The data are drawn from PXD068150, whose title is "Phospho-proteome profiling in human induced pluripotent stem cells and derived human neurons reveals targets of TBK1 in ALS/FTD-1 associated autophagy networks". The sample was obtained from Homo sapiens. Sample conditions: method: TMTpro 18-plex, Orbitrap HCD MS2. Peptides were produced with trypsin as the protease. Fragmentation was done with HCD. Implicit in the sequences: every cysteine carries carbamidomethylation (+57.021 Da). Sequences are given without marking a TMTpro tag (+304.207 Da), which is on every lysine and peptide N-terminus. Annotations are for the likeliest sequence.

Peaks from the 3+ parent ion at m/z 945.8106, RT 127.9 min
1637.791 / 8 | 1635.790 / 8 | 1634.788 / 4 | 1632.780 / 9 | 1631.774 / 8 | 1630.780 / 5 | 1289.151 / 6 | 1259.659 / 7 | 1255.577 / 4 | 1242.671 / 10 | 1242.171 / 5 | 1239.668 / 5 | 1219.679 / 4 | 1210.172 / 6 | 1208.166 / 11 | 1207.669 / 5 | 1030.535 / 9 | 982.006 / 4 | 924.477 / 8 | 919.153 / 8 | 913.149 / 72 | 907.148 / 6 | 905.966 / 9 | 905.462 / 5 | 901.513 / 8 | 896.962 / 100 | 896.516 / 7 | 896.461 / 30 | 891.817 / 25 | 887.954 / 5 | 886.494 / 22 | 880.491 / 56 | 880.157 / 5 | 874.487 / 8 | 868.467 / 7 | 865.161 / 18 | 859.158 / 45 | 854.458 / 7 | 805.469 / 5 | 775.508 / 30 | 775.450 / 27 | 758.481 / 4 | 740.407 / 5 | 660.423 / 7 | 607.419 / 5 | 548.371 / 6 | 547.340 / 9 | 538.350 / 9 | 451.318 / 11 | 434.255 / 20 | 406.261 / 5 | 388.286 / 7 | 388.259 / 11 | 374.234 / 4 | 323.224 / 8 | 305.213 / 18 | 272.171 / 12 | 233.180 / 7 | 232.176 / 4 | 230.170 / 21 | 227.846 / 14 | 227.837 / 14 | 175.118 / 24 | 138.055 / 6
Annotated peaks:
mz,ion
175.118,y(1)
305.213,intact tag
388.259,y(4)^2+
406.261,a(1)
434.255,b(1)
547.340,b(2)
607.419,y(2)
660.423,b(3)
758.481,y(4)-NH3
775.450,b(4)
775.508,y(4)
805.469,y(9)-H3PO4^2+
854.458,y(9)^2+
913.149,prec-H3PO4^3+
924.477,prec-CH4SO^3+
982.006,y(12)-H3PO4^2+
1030.535,b(7)-H3PO4
Hits: {"EIIDAS(ph)DKEGM(ox)S(ph)PAKR": "99%"}
Mods: phosphorylation on S6, oxidation on M11 and phosphorylation on S12 | Calculated mass: 2834.4108 Da | Precursor error: -0.3 ppm | Share of listed intensity explained: 31% | Organism: Homo sapiens | Neutral mass: 2834.410 Da | Residues the ladder does not order: A5-D7, K8-S12, P13-A14